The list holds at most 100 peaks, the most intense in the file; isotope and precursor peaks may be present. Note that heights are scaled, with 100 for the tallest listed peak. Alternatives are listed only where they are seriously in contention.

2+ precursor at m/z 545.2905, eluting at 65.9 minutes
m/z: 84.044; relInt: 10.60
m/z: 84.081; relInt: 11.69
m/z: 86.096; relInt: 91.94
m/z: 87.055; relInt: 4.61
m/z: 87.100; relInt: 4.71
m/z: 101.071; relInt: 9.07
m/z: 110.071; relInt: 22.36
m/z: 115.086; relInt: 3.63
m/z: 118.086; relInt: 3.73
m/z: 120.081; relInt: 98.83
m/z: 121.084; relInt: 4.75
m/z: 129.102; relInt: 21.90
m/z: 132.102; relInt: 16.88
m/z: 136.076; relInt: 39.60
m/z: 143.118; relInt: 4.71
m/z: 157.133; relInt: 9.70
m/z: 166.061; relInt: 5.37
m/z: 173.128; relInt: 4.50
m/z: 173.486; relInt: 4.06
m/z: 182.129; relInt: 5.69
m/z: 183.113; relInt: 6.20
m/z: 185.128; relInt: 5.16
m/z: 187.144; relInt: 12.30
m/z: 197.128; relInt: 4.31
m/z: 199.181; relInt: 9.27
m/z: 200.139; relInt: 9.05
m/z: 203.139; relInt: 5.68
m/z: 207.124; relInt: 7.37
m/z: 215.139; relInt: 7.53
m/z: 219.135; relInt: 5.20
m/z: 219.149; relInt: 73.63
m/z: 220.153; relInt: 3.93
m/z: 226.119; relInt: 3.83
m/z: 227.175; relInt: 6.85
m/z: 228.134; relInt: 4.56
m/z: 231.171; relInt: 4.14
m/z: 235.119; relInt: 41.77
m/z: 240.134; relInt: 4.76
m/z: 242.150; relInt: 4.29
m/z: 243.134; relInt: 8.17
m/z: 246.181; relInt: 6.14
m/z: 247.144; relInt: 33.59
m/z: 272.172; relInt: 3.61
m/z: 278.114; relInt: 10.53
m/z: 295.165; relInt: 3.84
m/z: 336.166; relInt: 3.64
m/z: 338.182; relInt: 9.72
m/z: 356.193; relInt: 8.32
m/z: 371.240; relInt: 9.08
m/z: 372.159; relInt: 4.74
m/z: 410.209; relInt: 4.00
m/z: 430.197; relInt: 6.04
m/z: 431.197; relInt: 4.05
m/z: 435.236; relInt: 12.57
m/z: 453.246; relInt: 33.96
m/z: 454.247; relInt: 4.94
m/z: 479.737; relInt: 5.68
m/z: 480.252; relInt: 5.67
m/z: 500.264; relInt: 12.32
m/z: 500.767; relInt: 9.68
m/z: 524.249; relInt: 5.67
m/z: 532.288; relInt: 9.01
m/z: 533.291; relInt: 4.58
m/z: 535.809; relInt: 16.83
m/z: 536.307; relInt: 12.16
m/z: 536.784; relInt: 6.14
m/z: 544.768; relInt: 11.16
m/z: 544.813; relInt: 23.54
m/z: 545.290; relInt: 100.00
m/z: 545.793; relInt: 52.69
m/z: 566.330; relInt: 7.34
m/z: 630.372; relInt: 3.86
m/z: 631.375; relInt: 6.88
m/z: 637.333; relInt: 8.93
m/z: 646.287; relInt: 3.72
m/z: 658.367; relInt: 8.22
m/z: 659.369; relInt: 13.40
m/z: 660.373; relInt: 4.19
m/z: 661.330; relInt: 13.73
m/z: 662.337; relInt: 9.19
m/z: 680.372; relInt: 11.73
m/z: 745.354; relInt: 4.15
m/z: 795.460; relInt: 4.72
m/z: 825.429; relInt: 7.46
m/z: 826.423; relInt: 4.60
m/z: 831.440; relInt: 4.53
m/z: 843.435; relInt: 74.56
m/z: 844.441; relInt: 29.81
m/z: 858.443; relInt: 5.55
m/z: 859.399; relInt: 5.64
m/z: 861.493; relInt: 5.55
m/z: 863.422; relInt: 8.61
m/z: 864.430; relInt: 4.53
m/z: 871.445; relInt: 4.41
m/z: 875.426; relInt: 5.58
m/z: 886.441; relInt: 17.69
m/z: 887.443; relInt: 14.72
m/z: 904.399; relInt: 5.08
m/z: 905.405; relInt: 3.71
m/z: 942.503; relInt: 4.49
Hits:
1) FVYNLPHTV	0.99
PTMs: none
Calculated monoisotopic mass: 1088.5655 Da
Precursor error: +0.9 ppm
Explained intensity: 63%
Bond coverage: 8 of 8
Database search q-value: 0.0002
Observed mass: 1088.566 Da
Peak assignments:
* 118.086 = y1
* 219.135 = y2
* 356.193 = y3
* 453.246 = y4
* 566.330 = y5
* 680.372 = y6
* 843.435 = y7
* 942.503 = y8
* 247.144 = b2
* 410.209 = b3
* 524.249 = b4
* 637.333 = b5
* 871.445 = b7
* 338.182 = y3-H2O
* 435.236 = y4-H2O
* 825.429 = y7-H2O
* 219.149 = a2
* 545.290 = parent++
* 200.139 = internal NL-CO
* 207.124 = internal PH-CO
* 228.134 = internal NL
* 235.119 = internal PH
* 278.114 = internal YN
* 336.166 = internal PHT
* 86.096 = imm(L/I)
* 87.055 = imm(N)
* 110.071 = imm(H)
* 120.081 = imm(F)
* 136.076 = imm(Y)
* 87.100 = imm(L/I) 13C
* 121.084 = imm(F) 13C
* 220.153 = a2 13C
* 454.247 = y4 13C
* 545.793 = parent++ 13C
* 844.441 = y7 13C

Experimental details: Sampled organism(s): Homo sapiens. No protease digestion was performed before the peptides were measured. Fragmentation: HCD; instrument: Orbitrap Fusion.